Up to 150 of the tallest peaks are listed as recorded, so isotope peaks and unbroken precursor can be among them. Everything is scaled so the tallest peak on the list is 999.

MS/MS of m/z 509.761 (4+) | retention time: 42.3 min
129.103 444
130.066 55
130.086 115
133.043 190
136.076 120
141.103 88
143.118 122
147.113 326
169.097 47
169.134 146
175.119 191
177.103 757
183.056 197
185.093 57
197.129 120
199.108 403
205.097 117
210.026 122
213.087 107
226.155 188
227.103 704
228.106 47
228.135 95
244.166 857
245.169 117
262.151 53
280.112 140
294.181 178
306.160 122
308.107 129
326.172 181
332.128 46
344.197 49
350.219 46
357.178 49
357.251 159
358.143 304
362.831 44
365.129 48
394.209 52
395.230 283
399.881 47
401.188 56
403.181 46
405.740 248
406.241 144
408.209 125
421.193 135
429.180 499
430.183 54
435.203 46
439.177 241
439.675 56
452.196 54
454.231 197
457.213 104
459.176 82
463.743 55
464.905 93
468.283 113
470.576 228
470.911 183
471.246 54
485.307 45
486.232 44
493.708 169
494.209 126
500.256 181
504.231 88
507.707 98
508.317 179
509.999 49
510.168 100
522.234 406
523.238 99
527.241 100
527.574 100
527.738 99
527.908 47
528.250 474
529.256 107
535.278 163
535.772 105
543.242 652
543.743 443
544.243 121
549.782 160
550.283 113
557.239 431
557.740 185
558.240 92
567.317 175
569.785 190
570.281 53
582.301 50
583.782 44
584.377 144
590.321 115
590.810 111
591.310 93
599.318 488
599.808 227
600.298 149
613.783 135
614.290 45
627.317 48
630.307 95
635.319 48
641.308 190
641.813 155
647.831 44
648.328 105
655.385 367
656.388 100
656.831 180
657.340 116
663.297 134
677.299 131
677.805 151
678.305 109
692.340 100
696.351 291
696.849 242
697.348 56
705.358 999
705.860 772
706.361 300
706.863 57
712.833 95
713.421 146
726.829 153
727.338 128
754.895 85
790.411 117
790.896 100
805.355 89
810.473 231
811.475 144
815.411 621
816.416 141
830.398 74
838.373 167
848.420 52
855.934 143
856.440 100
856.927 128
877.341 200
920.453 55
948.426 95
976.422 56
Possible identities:
- VPEMAVPDVHLPEVQLPK and a calcium ion in place of two protons (+37.947 Da), position not fixed by the fragments (prob. 90%)
Species: Homo sapiens; Precursor neutral mass: 2035.015 Da
Fragment matches:
mz,ion
147.113,y1
244.166,y2
357.251,y3
485.307,y4
584.377,y5
713.421,y6
810.473,y7
405.740,y7^2
656.831,y11^2
705.358,y12^2
470.576,y12^3
754.895,y13^2
790.411,y14^2
855.934,y15^2
920.453,y16^2
197.129,b2
326.172,b3
457.213,b4
528.250,b5
627.317,b6
877.341,b8
976.422,b9
557.239,b10^2
613.783,b11^2
726.829,b13^2
129.103,y1-18
130.086,y1-17
226.155,y2-18
468.283,y4-17
647.831,y11-18^2
696.351,y12-18^2
169.134,a2
500.256,a5
948.426,a9
332.128,int EMA
350.219,int VHL
357.178,int EVQ
358.143,int PEM
429.180,int PEMA
454.231,int PEVQ
567.317,int PEVQL
245.169,y2 iso1
406.241,y7^2 iso1
430.183,int PEMA iso1
470.911,y12^3 iso1
471.246,y12^3 iso2
529.256,b5 iso1
557.740,b10^2 iso1
558.240,b10^2 iso2
614.290,b11^2 iso1
696.849,y12-18^2 iso1
697.348,y12-18^2 iso2
705.860,y12^2 iso1
706.361,y12^2 iso2
706.863,y12^2 iso3
727.338,b13^2 iso1
811.475,y7 iso1
856.440,y15^2 iso1

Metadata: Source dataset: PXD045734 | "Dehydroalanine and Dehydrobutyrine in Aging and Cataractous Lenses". Sample origin: Homo sapiens. The study quantifies dehydroalanine and dehydrobutyrine modifications on human lens proteins as a function of donor age and age-related nuclear cataract. Lenses from donors of different age groups, with or without cataract, were dissected into regions and fractionated by solubility before label-free proteomics. Enzyme used for proteolysis: trypsin. Instrument: Q Exactive (fragmentation by HCD).